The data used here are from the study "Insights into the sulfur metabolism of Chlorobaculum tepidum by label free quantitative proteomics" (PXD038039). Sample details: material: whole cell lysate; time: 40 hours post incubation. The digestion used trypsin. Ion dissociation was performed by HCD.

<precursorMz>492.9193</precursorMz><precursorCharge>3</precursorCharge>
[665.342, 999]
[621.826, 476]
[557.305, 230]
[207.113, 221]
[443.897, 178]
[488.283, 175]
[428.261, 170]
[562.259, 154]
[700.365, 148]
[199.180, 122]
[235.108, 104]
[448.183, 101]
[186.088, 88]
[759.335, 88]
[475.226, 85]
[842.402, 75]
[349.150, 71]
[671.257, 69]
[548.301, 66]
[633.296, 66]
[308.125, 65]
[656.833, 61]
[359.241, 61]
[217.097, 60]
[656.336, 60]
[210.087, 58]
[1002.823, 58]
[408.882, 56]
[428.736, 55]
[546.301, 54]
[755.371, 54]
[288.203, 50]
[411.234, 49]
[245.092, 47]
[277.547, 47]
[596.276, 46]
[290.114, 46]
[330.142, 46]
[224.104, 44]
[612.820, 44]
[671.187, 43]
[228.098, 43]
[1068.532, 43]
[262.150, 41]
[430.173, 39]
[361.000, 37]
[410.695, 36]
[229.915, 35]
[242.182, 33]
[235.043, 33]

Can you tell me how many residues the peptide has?
Peptide length = 12 residues.

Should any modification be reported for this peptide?
No modifications to list.

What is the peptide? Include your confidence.
FSEEKRPDEAIR (prob. 99%)

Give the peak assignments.
288.203: y2 +IR, 359.241: y3 +A, 488.283: y4 +E, 700.365: y6 +PD, 428.736: y7++ +R, 557.305: y9++ +EK, 621.826: y10++ +E, 665.342: y11++ +S, 443.897: y11+++, 235.108: b2 +FS, 548.301: y9-H2O++, 612.820: y10-H2O++, 656.336: y11-H2O++, 656.833: y11-NH3++, 217.097: b2-H2O, 207.113: a2